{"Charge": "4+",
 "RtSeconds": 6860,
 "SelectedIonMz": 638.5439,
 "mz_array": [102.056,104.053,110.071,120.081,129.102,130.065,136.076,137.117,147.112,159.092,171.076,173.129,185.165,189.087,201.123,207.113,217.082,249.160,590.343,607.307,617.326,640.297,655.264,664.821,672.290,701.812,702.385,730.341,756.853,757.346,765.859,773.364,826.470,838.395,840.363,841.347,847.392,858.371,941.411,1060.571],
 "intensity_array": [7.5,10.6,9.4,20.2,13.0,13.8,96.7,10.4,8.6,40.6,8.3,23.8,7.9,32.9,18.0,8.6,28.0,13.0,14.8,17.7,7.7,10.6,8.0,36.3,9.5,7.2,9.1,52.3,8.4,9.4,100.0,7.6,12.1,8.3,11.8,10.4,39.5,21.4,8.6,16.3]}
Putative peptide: SEGGLGGNWYAMDNSGEHVTWRK
Est. probability: 90%
Chemical formula: C110H159N33O36S; Share of listed intensity explained: 80%; Backbone bonds with an ion: 10 of 22; From protein: Cation-independent mannose-6-phosphate receptor (IGF2R, P11717); Taxon: Homo sapiens; Order not shown by the fragments: S1-E2, G3-N8, N14-E17, H18-V19, T20-R22
What each peak is:
Imm-E	102.056
Imm-M	104.053
Imm-H	110.071
y1-H2O+	129.102
Imm-Y	136.076
y1+	147.112
Imm-W	159.092
VT-CO internal	173.129
a2+	189.087
VT internal	201.123
b2+	217.082
y4+	590.343
y10++	607.307
b8-NH3+	655.264
y11++	664.821
b8+	672.290
y12++	730.341
y13-H2O++	756.853
y13-NH3++	757.346
y13++	765.859
y6+	826.470
b9-H2O+	840.363
b9-NH3+	841.347
y14++	847.392
b9+	858.371

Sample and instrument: organism=Homo sapiens. Conditions of this sample: material: FFPE prostate tissue; extract: whole cell protein extract; method: super-SILAC spike-in, SAX fractionation, Q Exactive. The digestion used trypsin. Fragmentation = HCD.